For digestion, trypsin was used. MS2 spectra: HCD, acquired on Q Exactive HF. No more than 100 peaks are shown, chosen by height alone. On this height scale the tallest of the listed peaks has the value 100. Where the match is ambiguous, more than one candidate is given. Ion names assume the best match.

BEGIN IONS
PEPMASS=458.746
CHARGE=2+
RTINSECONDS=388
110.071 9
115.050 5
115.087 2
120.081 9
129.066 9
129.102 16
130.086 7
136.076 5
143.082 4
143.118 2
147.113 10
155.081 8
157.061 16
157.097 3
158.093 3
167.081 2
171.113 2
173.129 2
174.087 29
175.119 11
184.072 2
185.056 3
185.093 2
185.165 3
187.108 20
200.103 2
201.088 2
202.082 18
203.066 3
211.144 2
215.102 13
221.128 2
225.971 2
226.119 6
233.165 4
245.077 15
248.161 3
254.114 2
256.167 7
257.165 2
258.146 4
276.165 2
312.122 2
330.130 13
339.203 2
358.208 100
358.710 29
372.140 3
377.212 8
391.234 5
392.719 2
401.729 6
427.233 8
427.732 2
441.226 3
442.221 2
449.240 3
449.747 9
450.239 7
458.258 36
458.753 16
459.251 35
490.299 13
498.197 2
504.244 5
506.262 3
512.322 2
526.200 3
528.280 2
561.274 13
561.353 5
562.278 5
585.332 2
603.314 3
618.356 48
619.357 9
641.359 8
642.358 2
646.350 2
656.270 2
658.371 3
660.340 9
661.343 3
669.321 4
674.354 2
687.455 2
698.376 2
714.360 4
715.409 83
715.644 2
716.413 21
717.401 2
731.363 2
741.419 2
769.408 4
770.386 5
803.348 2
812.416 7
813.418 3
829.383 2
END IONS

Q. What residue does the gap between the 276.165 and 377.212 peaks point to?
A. It works out to 101.047, which fits threonine (T) (residue mass 101.048).

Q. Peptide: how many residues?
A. Number of residues: 9.

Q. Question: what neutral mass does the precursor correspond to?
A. From (m/z − 1.00728) × 2 we get 915.477 Da.

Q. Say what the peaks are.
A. [(175.119, "y1"), (276.165, "y2"), (377.212, "y3"), (490.299, "y4"), (618.356, "y6"), (715.409, "y7"), (358.208, "y7++"), (401.729, "y8++"), (202.082, "b2"), (158.093, "y1-NH3"), (698.376, "y7-NH3"), (392.719, "y8-H2O++"), (184.072, "b2-H2O"), (185.056, "b2-NH3"), (174.087, "a2"), (129.066, "int GA"), (155.081, "int PG"), (157.097, "int SP-CO"), (167.081, "int SP-H2O"), (185.093, "int SP"), (226.119, "int PGA"), (339.203, "int PGAL"), (358.710, "y7++ iso1"), (619.357, "y6 iso1"), (716.413, "y7 iso1")]

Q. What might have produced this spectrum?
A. NSPGALTTR (prob. 99%)

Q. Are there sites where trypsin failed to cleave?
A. Zero.

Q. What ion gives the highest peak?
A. m/z 358.208 is identified as y7++, representing the last 7 residues (PGALTTR), charge 2+.

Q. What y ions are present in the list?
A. y1, y2, y3, y4, y6, y7 and y8.

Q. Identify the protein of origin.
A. Bile salt export pump (LOC118310594, A0A2U9AV86), residues 888 to 896; it is shared, with other genes numbering 1.